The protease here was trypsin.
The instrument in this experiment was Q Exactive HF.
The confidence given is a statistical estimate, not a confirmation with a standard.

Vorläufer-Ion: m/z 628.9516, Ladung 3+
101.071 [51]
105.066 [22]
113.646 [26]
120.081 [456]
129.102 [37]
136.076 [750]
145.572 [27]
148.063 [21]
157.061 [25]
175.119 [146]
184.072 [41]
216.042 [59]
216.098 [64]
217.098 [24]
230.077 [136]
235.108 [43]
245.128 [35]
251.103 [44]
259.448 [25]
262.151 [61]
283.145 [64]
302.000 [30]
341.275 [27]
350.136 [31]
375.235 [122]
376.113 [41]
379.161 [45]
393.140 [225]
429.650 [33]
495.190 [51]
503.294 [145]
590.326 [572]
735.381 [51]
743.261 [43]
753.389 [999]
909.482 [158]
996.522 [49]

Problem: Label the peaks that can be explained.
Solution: y1 = 175.119, y2 = 262.151, y3 = 375.235, y4 = 503.294, y5 = 590.326, y6 = 753.389, y8 = 909.482, b2 = 230.077, b3 = 393.140, y6-H2O = 735.381, b3-NH3 = 376.113, internal SQ = 216.098, internal FS-H2O = 217.098, internal FS = 235.108, internal YS = 251.103, internal FSD = 350.136, internal YSQ = 379.161, Q immonium = 101.071, F immonium = 120.081, Y immonium = 136.076

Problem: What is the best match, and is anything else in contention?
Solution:
* NDYFSDFSGVYSQISR (99%)